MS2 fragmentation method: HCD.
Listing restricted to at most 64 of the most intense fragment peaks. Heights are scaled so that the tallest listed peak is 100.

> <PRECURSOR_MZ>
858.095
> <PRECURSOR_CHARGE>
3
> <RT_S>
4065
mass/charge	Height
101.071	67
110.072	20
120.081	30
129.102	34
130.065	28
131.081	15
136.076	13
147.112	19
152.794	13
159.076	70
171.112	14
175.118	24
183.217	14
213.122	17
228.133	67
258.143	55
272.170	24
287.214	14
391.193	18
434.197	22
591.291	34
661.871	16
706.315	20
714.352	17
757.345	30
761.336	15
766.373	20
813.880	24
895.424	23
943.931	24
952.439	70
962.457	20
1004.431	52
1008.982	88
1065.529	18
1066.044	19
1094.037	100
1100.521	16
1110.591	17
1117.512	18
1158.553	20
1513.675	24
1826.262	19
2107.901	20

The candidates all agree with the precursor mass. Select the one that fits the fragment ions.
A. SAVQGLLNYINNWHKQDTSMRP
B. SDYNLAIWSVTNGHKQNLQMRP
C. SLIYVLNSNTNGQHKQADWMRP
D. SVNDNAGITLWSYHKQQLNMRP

Option A, SAVQGLLNYINNWHKQDTSMRP. A count of matched b and y ions gives 14 for A, 1 for B, 1 for C and 1 for D.

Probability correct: 0.99
Fragment matches:
101.071,Imm-Q
110.072,Imm-H
131.081,a2
136.076,Imm-Y
159.076,b2
171.112,int. AV
228.133,int. VQ
258.143,b3
272.170,y2
391.193,int. LNY
591.291,y5
706.315,y6
757.345,y12²⁺
813.880,y13²⁺
895.424,y14²⁺
943.931,y15-NH3²⁺
952.439,y15²⁺
962.457,y8
1008.982,y16²⁺
1065.529,y17²⁺
1094.037,y18²⁺
1513.675,y12